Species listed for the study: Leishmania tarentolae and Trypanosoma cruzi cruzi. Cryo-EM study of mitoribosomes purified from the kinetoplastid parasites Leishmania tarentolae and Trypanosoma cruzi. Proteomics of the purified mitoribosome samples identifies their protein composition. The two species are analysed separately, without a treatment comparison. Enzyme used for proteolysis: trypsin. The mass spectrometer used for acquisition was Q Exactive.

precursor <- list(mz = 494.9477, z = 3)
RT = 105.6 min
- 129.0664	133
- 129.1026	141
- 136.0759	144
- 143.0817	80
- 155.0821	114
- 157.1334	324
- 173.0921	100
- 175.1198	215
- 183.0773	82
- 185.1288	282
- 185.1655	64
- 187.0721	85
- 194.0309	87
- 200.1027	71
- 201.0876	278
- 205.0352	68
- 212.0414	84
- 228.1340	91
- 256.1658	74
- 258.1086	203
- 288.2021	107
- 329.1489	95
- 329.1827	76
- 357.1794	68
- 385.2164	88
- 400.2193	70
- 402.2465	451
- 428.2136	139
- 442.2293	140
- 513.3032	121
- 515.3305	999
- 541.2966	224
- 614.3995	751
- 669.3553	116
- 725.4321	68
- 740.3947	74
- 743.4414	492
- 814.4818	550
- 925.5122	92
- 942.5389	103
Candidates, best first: {"LAAEGVQAEVINLR": "very strong, 99%"}
Molecular formula: C64H111N19O21 | Backbone bonds with an ion: 11 of 13 | Source protein: Pyruvate dehydrogenase E1 component subunit beta (LtaPh_2518000, A0A640KP99) | Position in protein: 248-261 | Taxon: Leishmania tarentolae | Measured neutral mass: 1481.821 Da
What each peak is:
* 515.3305 = y_4
* 614.3995 = y_5
* 814.4818 = y_7
* 743.4414 = y_6
* 402.2465 = y_3
* 157.1334 = a_2
* 185.1288 = b_2
* 201.0876 = int. AE
* 541.2966 = b_6
* 175.1198 = y_1
* 258.1086 = int. AEG
* 442.2293 = b_5
* 428.2136 = int. VQAE
* 513.3032 = a_6
* 669.3553 = b_7
* 288.2021 = y_2
* 942.5389 = y_8
* 173.0921 = int. AE-CO
* 329.1489 = int. QAE
* 925.5122 = y_8-NH3
* 228.1340 = int. VQ
* 385.2164 = y_3-NH3
* 187.0721 = int. EG
* 183.0773 = int. AE-H2O
* 143.0817 = int. AA
* 740.3947 = b_8
* 256.1658 = b_3
* 200.1027 = int. QA
* 357.1794 = int. AEGV
* 725.4321 = y_6-H2O